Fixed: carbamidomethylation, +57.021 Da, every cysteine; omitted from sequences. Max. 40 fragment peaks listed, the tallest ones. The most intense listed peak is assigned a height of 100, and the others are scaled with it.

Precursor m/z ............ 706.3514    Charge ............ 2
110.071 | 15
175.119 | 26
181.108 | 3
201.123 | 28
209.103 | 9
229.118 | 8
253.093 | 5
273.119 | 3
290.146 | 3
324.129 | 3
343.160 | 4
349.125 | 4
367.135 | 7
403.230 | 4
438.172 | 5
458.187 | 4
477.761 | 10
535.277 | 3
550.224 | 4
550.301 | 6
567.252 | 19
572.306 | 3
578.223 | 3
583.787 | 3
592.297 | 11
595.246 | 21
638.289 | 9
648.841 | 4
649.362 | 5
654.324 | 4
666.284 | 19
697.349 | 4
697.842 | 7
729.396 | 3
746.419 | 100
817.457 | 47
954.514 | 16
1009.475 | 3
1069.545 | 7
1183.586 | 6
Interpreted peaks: 175.12 = y1, 290.15 = y2, 403.23 = y3, 550.30 = y4, 649.36 = y5, 746.42 = y6, 817.46 = y7, 954.51 = y8, 477.76 = y8 2+, 1069.55 = y9, 535.28 = y9 2+, 1183.59 = y10, 592.30 = y10 2+, 648.84 = y11 2+, 229.12 = b2, 343.16 = b3, 458.19 = b4, 595.25 = b5, 666.28 = b6, 1009.48 = b9, 273.12 = y2-NH3, 729.40 = y6-NH3, 583.79 = y10-NH3 2+, 578.22 = b5-NH3, 201.12 = a2, 567.25 = a5, 638.29 = a6, 697.35 = precursor-H2O 2+, 697.84 = precursor-NH3 2+, 181.11 = internal HA-CO, 209.10 = internal HA, 253.09 = internal DH, 324.13 = internal DHA, 367.14 = internal NDH, 438.17 = internal NDHA, 572.31 = internal PVFLD, 110.07 = H immonium
First choice: DINDHAPVFLDR (very strong)
Theoretical neutral mass: 1410.6892 Da
Precursor neutral mass: 1410.688 Da
Order taken from the database: none

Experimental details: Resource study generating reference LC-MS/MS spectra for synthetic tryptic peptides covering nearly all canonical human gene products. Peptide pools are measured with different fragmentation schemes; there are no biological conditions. Recorded for this sample: run type: standard. Fragmentation technique: HCD. Sample: chemically synthesised peptides.